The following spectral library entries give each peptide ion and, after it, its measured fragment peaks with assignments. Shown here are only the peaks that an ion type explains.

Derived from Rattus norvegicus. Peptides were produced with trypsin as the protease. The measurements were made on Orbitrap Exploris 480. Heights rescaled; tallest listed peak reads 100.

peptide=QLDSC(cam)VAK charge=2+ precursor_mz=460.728
129.10:100.00 (y1-H2O);
147.11:68.11 (y1);
679.31:34.33 (y6);
451.72:26.44 (precursor-H2O++);
218.15:21.80 (y2);
564.28:17.99 (y5);
586.23:16.00 (b5-H2O);
214.15:14.52 (a2);
685.30:11.22 (b6-H2O);
477.25:8.01 (y4);
225.12:7.63 (b2-NH3);
317.22:6.91 (y3);
133.04:6.22 (immonium C(cam));
363.10:5.47 (internal-DSC(cam));
792.40:4.44 (y7);
339.17:3.94 (b3-H2O);
224.14:3.33 (b2-H2O);
756.34:3.29 (b7-H2O)
Confidence in the match: very high, 99%

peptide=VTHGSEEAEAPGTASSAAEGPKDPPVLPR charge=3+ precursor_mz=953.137
678.43:100.00 (y6);
1011.44:21.14 (b10);
1846.96:18.51 (y19);
886.43:16.74 (y27+++);
1075.63:13.36 (y10);
940.40:11.14 (b9);
2179.97:10.50 (b23);
338.18:8.47 (b3);
740.32:7.73 (b7);
811.36:7.39 (b8);
1918.01:7.37 (y20);
395.20:5.95 (b4);
272.17:5.60 (y2);
2520.20:5.03 (y26);
195.09:4.90 (internal-HG);
947.13:4.42 (precursor-H2O+++);
1018.60:4.18 (y9);
175.12:4.17 (y1);
1204.66:3.69 (y11);
482.23:3.53 (b5);
226.15:3.50 (internal-PK);
1275.71:3.17 (y12);
398.20:3.14 (internal-GPKD);
385.25:2.84 (y3);
509.80:2.83 (y9++);
2247.11:2.62 (y23);
611.28:2.54 (b6);
155.08:2.54 (internal-PG);
920.11:2.51 (y28+++);
602.83:2.50 (y11++);
1433.77:2.39 (y14);
1232.10:2.36 (y25++);
226.12:2.35 (internal-APG);
1346.74:2.31 (y13);
1081.98:2.20 (b23-NH3++);
2047.03:2.15 (y21)
Confidence in the match: very high, 99%

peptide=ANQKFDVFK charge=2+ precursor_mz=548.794
129.10:100.00 (y1-H2O);
147.11:80.98 (y1);
120.08:67.31 (immonium F);
655.34:47.95 (y5);
294.18:41.64 (y2);
783.44:38.04 (y6);
894.47:24.98 (y7-NH3);
169.06:23.83 (b2-NH3);
186.09:22.90 (b2);
393.25:20.45 (y3);
704.34:19.90 (b6);
508.28:16.25 (y4);
803.40:15.89 (b7);
447.74:15.73 (y7-NH3++);
362.17:14.43 (internal-FDV);
513.27:14.35 (y8++);
911.50:14.31 (y7);
383.22:12.84 (y6-H2O++);
447.25:12.20 (y7-H2O++);
314.15:11.82 (b3);
504.76:6.88 (y8-NH3++);
519.26:5.66 (internal-QKFD)
Confidence in the match: very high, 99%

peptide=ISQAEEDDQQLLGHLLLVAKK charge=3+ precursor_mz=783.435
129.10:100.00 (y1-H2O);
216.10:43.49 (internal-SQ);
978.65:41.74 (y9);
173.13:34.41 (a2);
2020.11:30.31 (y18);
147.11:29.42 (y1);
201.12:27.72 (b2);
1091.73:27.35 (y10);
346.24:27.14 (y3);
200.14:25.34 (internal-AK);
311.17:23.30 (b3-H2O);
275.21:20.43 (y2);
1949.07:17.47 (y17);
1820.03:16.48 (y16);
287.14:15.48 (internal-SQA);
558.40:14.75 (y5);
1204.81:14.69 (y11);
445.31:14.59 (y4);
1690.98:13.57 (y15);
2235.19:11.08 (y20);
671.48:10.48 (y6);
1575.96:10.23 (y14);
1443.91:9.87 (y13-NH3);
400.22:9.66 (b4);
329.18:9.47 (b3);
201.09:8.83 (internal-AE);
200.10:8.61 (internal-QA);
921.62:8.41 (y8);
1332.87:7.90 (y12);
421.26:7.59 (internal-LLGH);
173.09:7.48 (internal-AE-CO)
Confidence in the match: very high, 99%

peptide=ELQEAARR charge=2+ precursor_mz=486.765
175.12:100.00 (y1);
477.76:67.37 (precursor-H2O++);
215.14:56.33 (a2);
422.24:34.03 (y7++);
713.37:26.19 (y6-NH3);
585.31:24.68 (y5-NH3);
456.27:19.36 (y4-NH3);
365.70:18.19 (y6++);
242.15:17.62 (internal-LQ);
237.15:13.79 (y4++);
243.13:12.50 (b2);
353.18:11.99 (b3-H2O);
602.34:11.95 (y5);
730.40:11.84 (y6);
385.23:9.98 (y3-NH3);
357.19:9.52 (y6-NH3++);
473.29:9.33 (y4);
314.19:6.46 (y2-NH3);
258.11:6.29 (internal-QE);
371.19:4.69 (b3);
230.11:4.03 (internal-QE-CO)
Confidence in the match: very high, 99%